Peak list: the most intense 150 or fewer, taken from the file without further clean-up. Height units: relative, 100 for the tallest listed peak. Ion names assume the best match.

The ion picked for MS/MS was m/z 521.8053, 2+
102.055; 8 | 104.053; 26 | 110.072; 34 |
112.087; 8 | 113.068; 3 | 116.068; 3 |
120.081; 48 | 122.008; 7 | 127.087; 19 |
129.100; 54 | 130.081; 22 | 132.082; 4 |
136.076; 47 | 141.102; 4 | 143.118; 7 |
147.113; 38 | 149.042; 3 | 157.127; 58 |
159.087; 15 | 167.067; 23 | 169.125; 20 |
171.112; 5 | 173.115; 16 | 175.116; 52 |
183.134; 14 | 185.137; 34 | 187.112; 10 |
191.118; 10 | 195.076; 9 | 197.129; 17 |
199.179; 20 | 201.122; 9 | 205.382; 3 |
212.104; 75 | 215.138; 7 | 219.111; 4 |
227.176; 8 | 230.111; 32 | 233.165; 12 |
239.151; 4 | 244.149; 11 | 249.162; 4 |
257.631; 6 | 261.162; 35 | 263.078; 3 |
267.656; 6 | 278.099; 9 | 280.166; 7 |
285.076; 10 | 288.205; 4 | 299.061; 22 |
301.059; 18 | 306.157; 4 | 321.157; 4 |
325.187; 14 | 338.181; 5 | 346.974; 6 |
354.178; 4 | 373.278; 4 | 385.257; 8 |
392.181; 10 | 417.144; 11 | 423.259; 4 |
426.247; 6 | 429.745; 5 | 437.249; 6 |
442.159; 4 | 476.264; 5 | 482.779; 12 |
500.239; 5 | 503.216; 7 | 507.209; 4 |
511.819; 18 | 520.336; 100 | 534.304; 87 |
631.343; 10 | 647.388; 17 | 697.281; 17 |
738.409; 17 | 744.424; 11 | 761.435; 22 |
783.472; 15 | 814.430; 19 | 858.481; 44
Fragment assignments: y1 +R = 175.12, y2 +Y = 338.18, y3 +V = 437.25, y4 +P = 534.30, y4++ = 267.66, y5 +I = 647.39, y6 +N = 761.44, y7 +P = 858.48, y7++ = 429.75, y2-NH3 = 321.16, LPN internal = 325.19, imm R-NH3 = 112.09, imm Y = 136.08
ID: ALPNIPVYR, 99%
Mods: none
Formula: C49H79N13O12
Calculated mass: 1041.5971 Da
Precursor error: -1.0 ppm
Share of listed intensity explained: 22%
Backbone bonds with an ion: 7 of 8
Protein's organism: Gallus gallus
Precursor neutral mass: 1041.596 Da
Order not fixed by the main ion series: A1-L2

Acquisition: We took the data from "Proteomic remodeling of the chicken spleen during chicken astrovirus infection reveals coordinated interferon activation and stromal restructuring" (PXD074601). Biological source: Gallus gallus. Recorded for this sample: strain: specific-pathogen-free White Leghorn; material: spleen; time: 4 days post-infection. The digest was prepared with trypsin. Spectrometer: Q Exactive.